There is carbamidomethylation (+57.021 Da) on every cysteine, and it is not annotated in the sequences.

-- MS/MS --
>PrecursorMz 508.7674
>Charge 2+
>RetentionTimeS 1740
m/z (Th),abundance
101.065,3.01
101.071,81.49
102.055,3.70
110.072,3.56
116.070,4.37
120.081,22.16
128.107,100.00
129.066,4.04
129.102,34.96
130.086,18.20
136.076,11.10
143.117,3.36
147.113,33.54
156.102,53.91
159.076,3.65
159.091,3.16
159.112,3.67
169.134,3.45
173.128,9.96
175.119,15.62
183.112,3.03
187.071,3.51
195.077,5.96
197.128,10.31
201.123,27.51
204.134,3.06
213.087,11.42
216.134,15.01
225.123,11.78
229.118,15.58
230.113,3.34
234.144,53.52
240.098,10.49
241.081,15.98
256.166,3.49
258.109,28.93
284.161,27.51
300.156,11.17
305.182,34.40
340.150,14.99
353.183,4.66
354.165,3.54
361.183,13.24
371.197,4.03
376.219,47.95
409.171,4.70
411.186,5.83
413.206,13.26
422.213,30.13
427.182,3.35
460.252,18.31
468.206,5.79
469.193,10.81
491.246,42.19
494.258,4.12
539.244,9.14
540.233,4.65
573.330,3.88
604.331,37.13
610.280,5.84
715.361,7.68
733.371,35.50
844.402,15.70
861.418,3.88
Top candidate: (+42.01)-LQELDAASK, probability 0.99
Monoisotopic mass: 1015.5186 Da
Matched intensity: 75%
Backbone bonds with an ion: 8 of 8
Protein's organism: Homo sapiens
Residues whose order the peaks leave open: none
Labelled peaks: 101.07 is Q immonium; 102.06 is E immonium; 128.11 is a1; 129.10 is y1-H2O; 130.09 is y1-NH3; 147.11 is y1; 156.10 is b1; 159.08 is int. AS; 187.07 is int. DA; 201.12 is int. LD-CO; 216.13 is y2-H2O; 229.12 is int. LD; 230.11 is int. AAS; 234.14 is y2; 240.10 is int. QE-H2O; 256.17 is a2; 258.11 is int. QE; 284.16 is b2; 300.16 is int. LDA; 305.18 is y3; 376.22 is y4; 413.21 is b3; 422.21 is y8-H2O++; 491.25 is y5; 604.33 is y6; 715.36 is y7-H2O; 733.37 is y7; 844.40 is y8-NH3

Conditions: Source species: Homo sapiens. The protein sample was treated with trypsin for digestion. Fragmentation type: HCD.